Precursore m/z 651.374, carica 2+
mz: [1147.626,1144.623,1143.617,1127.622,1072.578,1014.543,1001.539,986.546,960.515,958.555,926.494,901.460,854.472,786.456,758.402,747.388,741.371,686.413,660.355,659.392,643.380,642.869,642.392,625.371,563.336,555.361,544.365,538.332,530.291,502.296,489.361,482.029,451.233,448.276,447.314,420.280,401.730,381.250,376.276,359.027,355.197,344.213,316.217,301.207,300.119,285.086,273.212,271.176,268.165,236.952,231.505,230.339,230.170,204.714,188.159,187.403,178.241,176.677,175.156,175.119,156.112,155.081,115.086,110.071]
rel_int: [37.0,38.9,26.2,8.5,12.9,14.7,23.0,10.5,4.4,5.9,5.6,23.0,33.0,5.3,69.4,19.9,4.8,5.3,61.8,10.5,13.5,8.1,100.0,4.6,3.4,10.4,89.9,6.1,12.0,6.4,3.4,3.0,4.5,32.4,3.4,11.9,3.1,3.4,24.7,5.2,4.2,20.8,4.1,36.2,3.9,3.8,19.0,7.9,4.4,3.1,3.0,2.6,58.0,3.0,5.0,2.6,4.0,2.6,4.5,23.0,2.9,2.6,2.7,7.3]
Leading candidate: (+229.16)-AFPDSPGLIR
How sure: 99%
Mods: a TMT 6/10/11-plex tag on the N-terminus
Matched intensity: 52%
Bonds covered: 7 of 9
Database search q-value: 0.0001
Source protein: Sepiapterin reductase (SPR, A0ABI7XKL8)
Location: 147-156
Taxon: Felis catus
Precursor neutral mass: 1300.733 Da
Identified fragments: 175.119 [y(1)]; 555.361 [y(5)]; 642.392 [y(6)]; 854.472 [y(8)]; 1001.539 [y(9)]; 301.207 [b(1)]; 448.276 [b(2)]; 660.355 [b(4)]; 747.388 [b(5)]; 901.460 [b(7)]; 1014.543 [b(8)]; 1127.622 [b(9)]; 271.176 [y(2)-NH3]; 538.332 [y(5)-NH3]; 625.371 [y(6)-NH3]; 273.212 [a(1)]; 420.280 [a(2)]; 986.546 [a(8)]; 155.081 [int(PG)]; 268.165 [int(PGL)]; 300.119 [int(PDS)]; 355.197 [int(SPGL)]; 381.250 [int(PGLI)]; 230.170 [intact tag]
Probable second peptide in the scan: (+229.16)-NWLDPAK(+229.16) [z=2] - 376.276 [y(1)]; 447.314 [y(2)]; 530.291 [b(2)]; 544.365 [y(3)]; 643.380 [b(3)]; 659.392 [y(4)]; 758.402 [b(4)]; 926.494 [b(6)]; 958.555 [y(6)]

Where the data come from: The sample was taken from Felis catus. The sample: material: kidney medulla. Proteolysis: trypsin. Analysis was carried out on Orbitrap Fusion Lumos.